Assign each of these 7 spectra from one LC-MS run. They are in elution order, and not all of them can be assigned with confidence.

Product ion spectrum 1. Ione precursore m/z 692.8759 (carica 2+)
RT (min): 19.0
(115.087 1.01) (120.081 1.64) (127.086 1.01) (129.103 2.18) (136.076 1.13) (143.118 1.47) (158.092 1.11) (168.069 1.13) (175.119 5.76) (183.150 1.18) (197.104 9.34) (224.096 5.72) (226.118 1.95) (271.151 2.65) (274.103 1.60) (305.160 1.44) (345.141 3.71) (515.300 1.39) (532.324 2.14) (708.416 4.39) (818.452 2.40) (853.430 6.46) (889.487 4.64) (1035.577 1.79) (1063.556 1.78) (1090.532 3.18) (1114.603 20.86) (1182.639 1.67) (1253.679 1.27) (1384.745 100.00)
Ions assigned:
175.119  y1 +R
532.324  y4 +PIF
818.452  y7 +SAQ
889.487  y8 +A
1114.603  y10 +PQ
271.151  b2 +[Carbamidomethyl]-GR
853.430  b8
1063.556  b10 +PI
158.092  y1-17
305.160  y2-17
515.300  y4-17
1253.679  y11-17
1384.745  precursor
120.081  immonium F
Best match: [Carbamidomethyl]-GRPQASAQPIFR
Reliability: moderate, 70%
Other possibilities: none

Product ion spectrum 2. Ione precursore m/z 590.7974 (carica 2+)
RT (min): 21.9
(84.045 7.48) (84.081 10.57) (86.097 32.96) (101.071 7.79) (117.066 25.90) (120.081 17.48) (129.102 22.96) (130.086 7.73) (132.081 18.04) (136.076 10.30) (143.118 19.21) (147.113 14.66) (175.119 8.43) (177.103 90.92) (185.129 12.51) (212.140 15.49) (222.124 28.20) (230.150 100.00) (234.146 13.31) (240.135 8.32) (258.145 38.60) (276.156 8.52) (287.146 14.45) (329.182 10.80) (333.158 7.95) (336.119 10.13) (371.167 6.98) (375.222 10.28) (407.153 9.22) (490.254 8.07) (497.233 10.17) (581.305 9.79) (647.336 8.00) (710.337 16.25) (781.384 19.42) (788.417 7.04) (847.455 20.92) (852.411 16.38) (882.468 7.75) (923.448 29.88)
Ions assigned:
147.113  y1 +K
276.156  y2 +E
375.222  y3 +V
490.254  y4 +D
710.337  y6 +GY
852.411  y8 +AA
923.448  y9 +A
258.145  b2 +[Carbamidomethyl]-SL
329.182  b3 +A
129.102  y1-18
130.086  y1-17
240.135  b2-18
117.066  a1
230.150  a2
185.129  LA internal
336.119  GYD internal
84.045  immonium E-18
84.081  immonium K-17
86.097  immonium L/I
136.076  immonium Y
Best match: [Carbamidomethyl]-SLAAAGYDVEK
Reliability: moderate, 65%
Other possibilities: none

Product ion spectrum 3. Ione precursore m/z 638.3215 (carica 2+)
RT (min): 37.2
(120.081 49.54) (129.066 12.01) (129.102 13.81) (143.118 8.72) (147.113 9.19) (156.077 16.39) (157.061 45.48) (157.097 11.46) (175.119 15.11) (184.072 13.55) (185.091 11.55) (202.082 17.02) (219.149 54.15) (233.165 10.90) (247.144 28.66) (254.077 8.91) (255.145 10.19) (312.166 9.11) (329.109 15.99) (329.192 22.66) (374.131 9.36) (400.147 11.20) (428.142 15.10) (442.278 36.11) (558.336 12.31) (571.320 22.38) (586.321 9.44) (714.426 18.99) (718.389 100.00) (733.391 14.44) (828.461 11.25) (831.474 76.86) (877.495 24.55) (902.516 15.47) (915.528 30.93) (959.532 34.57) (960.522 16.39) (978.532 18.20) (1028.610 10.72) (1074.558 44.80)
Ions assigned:
175.119  y1 +R
329.192  y3 +GP
442.278  y4 +L
571.320  y5 +E
718.389  y6 +F
831.474  y7 +I
902.516  y8 +A
959.532  y9 +G
1074.558  y10 +D
202.082  b2 +[Carbamidomethyl]-GS
374.131  b4 +DG
255.145  y2-17
312.166  y3-17
184.072  b2-18
129.066  GA internal
120.081  immonium F
Best match: [Carbamidomethyl]-GSDGAIFELGPR
Reliability: weak, 60%
Other possibilities: none

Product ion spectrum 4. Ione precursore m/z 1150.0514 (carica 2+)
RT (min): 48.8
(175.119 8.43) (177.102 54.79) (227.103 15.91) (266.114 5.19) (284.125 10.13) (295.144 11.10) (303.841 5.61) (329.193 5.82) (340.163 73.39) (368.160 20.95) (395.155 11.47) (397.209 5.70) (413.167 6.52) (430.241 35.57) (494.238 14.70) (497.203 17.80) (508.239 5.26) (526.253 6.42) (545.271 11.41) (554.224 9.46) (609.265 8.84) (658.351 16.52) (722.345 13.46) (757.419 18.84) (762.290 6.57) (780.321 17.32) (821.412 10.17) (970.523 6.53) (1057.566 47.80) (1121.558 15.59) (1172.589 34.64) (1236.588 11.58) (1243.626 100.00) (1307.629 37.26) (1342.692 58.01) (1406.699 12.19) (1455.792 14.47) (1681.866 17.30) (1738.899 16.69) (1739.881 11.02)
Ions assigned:
175.119  y1 +R
494.238  y4 +TAM[Oxidation]
609.265  y5 +D
722.345  y6 +L
821.412  y7 +V
1121.558  y10 +SNV
1236.588  y11 +D
1307.629  y12 +A
1406.699  y13 +V
368.160  b2 +[Carbamidomethyl]-FY
497.203  b3 +E
554.224  b4 +G
780.321  b6 +PE
329.193  y3-64
430.241  y4-64
545.271  y5-64
658.351  y6-64
757.419  y7-64
1057.566  y10-64
1172.589  y11-64
1243.626  y12-64
1342.692  y13-64
1681.866  y16-64
1738.899  y17-64
177.102  a1
340.163  a2
227.103  PE internal
266.114  EGP-18 internal
284.125  EGP internal
397.209  GPEL internal
413.167  EGPE internal
Best match: [Carbamidomethyl]-FYEGPELVADSNVVLDTAM[Oxidation]R
Reliability: moderate, 75%
Other possibilities: none

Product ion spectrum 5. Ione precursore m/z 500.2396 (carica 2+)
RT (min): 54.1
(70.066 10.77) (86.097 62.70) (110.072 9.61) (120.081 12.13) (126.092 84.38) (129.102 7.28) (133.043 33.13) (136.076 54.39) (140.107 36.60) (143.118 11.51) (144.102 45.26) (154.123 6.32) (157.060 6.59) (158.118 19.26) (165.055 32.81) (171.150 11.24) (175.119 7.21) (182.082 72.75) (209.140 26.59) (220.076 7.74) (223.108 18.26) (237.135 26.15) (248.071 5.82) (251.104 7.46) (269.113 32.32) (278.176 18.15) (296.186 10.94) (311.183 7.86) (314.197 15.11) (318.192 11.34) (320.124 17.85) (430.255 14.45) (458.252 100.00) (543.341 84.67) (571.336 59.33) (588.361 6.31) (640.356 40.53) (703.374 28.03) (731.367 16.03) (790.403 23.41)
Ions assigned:
182.082  y1 +Y
269.113  y2 +S
311.183  b2 +[Carbamidomethyl]-RP
458.252  b3 +F
571.336  b4 +I
731.367  b5 +C[Carbamidomethyl]
251.104  y2-18
430.255  a3
543.341  a4
703.374  a5
220.076  C[Carbamidomethyl]S-28 internal
248.071  C[Carbamidomethyl]S internal
70.066  immonium P
86.097  immonium L/I
120.081  immonium F
133.043  immonium C(cam)
136.076  immonium Y
Best match: [Carbamidomethyl]-RPFIC[Carbamidomethyl]SY
Reliability: moderate, 70%
Other possibilities: none

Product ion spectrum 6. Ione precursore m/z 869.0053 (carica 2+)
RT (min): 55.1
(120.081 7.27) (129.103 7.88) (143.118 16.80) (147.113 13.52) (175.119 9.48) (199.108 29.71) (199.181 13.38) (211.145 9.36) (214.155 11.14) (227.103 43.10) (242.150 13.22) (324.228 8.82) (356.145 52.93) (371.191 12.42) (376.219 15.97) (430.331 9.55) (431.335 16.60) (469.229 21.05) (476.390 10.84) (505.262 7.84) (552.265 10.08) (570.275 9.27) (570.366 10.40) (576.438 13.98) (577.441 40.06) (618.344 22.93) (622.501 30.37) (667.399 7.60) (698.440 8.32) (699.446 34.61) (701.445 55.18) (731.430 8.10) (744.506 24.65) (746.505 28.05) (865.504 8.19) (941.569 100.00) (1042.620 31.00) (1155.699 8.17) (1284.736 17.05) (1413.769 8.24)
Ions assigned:
147.113  y1 +K
376.219  y3 +TQ
505.262  y4 +E
618.344  y5 +L
731.430  y6 +I
941.569  y8 +PL
1042.620  y9 +T
1155.699  y10 +L
1284.736  y11 +E
1413.769  y12 +E
324.228  b3 +LLP
129.103  y1-18
199.181  a2
356.145  PEE internal
469.229  LPEE internal
570.275  PEELT internal
667.399  PLILET internal
Best match: LLPEELTPLILETQK
Reliability: very strong, 98%
Other possibilities: none
Chemical formula: C80H137N17O25
Cleavages seen: 10 of 14

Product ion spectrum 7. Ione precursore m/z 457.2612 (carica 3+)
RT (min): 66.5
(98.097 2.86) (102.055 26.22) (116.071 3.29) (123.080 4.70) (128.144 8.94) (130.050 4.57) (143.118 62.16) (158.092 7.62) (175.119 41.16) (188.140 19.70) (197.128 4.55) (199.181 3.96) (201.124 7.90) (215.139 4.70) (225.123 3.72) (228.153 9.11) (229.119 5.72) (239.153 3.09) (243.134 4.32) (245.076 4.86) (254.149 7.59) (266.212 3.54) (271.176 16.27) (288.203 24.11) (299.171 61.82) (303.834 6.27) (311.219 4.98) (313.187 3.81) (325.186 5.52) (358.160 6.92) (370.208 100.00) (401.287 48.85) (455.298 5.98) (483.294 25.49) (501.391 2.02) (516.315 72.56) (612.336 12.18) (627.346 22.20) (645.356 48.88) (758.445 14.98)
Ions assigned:
175.119  y1 +R
288.203  y2 +L
401.287  y3 +L
516.315  y4 +D
645.356  y5 +E
758.445  y6 +L
299.171  b2 +[Carbamidomethyl]-IQ
370.208  b3 +A
483.294  b4 +I
612.336  b5 +E
158.092  y1-17
627.346  y5-18
143.118  a1
271.176  a2
455.298  a4
201.124  DL-28 internal
215.139  IE-28 internal
225.123  IE-18 internal
229.119  DL internal
243.134  IE internal
245.076  ED internal
313.187  QAI internal
358.160  LED internal
102.055  immonium E
Best match: [Carbamidomethyl]-IQAIELEDLLR
Reliability: moderate, 75%
Other possibilities: none

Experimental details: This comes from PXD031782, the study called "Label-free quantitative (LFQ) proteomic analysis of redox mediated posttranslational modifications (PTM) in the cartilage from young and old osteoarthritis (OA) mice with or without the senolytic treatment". The sample under study is from Mus musculus. Conditions of this sample: strain: C57BL/6; material: knee joint cartilage; health: osteoarthritis (anterior cruciate ligament transection). Protein digestion was performed with trypsin. Instrument of acquisition: Q Exactive HF.